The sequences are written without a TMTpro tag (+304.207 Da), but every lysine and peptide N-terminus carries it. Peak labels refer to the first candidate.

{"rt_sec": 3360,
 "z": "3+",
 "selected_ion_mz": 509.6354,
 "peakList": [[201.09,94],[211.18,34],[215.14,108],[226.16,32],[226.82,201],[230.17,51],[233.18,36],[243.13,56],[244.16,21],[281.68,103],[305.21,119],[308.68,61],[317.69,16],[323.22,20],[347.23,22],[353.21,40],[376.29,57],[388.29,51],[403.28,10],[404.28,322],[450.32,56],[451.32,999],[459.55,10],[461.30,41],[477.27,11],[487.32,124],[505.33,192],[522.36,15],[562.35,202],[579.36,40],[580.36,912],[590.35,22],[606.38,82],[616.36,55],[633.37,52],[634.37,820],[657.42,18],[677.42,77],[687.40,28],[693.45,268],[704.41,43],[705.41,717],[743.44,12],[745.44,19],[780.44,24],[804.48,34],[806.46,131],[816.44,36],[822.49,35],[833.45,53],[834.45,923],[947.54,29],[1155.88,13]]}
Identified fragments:
- 451.32: y1 +K
- 226.16: y1^2
- 580.36: y2 +E
- 693.45: y3 +L
- 347.23: y3^2
- 822.49: y4 +E
- 404.28: b1 +V
- 505.33: b2 +T
- 634.37: b3 +E
- 705.41: b4 +A
- 834.45: b5 +E
- 947.54: b6 +L
- 562.35: y2-H2O
- 281.68: y2-H2O^2
- 804.48: y4-H2O
- 487.32: b2-H2O
- 616.36: b3-H2O
- 687.40: b4-H2O
- 816.44: b5-H2O
- 376.29: a1
- 606.38: a3
- 677.42: a4
- 806.46: a5
- 201.09: internal EA
- 215.14: internal EL-CO
- 243.13: internal EL
- 305.21: intact tag
Candidate: VTEAELEK - 0.99
Molecular formula: C55[13C]14H117N11[15N]4O22; Bonds covered: 7 of 7; Protein match: Protease (Bd1077, Q6MNZ5); Order taken from the database: none

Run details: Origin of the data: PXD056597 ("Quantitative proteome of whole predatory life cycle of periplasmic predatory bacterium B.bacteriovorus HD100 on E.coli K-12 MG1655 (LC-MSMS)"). The biological source of the sample is Bdellovibrio bacteriovorus HD100. Conditions of this sample: strain: HD100 and K-12 MG1655; material: cell pellet; genotype: wild type; medium: Ca/HEPES buffer. Enzymatic digestion was performed using trypsin. Tandem mass spectra were obtained on Orbitrap Fusion Lumos.